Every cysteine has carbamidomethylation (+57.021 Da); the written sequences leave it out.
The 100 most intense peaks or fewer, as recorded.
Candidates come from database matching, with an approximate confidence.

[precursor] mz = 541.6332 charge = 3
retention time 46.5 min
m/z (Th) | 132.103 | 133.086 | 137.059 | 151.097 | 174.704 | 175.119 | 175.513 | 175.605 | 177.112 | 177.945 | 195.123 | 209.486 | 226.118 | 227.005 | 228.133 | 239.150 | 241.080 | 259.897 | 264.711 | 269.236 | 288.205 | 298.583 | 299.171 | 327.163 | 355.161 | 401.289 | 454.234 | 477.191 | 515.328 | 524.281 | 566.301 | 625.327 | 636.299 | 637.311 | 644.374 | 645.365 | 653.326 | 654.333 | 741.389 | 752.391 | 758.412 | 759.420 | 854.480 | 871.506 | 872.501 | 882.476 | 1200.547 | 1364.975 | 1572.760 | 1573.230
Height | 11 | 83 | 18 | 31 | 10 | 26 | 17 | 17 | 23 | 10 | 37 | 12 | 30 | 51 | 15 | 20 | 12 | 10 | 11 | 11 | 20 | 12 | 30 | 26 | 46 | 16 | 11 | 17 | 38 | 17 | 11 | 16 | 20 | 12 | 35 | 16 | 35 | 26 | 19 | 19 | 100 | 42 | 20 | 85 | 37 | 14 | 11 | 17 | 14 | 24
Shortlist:
1. QGLPQEVLNENLLR [99%]
Mods: none | Elemental formula: C70H119N21O23 | Calculated monoisotopic mass: 1621.8788 Da | Precursor error: -0.6 ppm | Matched intensity: 52% | Observed mass: 1621.878 Da | Peptide ends: one end was not made by the enzyme
Annotated peaks:
175.119,y1
226.118,int(PQ)
228.133,int(LN)
288.205,y2
299.171,b3
355.161,int(PQE)
401.289,y3
515.328,y4
524.281,b5
625.327,a6
636.299,b6-NH3
644.374,y5
653.326,b6
654.333,b6 M+1
741.389,y6-NH3
752.391,b7
758.412,y6
759.420,y6 M+1
854.480,y7-NH3
871.506,y7

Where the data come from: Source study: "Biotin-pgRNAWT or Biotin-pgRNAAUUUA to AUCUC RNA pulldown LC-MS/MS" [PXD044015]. Derived from Homo sapiens. Sample details: material: cell lysate; extract: RNA pulldown eluate (biotinylated pgRNA bait). Proteolytic enzyme: trypsin. Instrument = Orbitrap Exploris 480; fragmentation = HCD.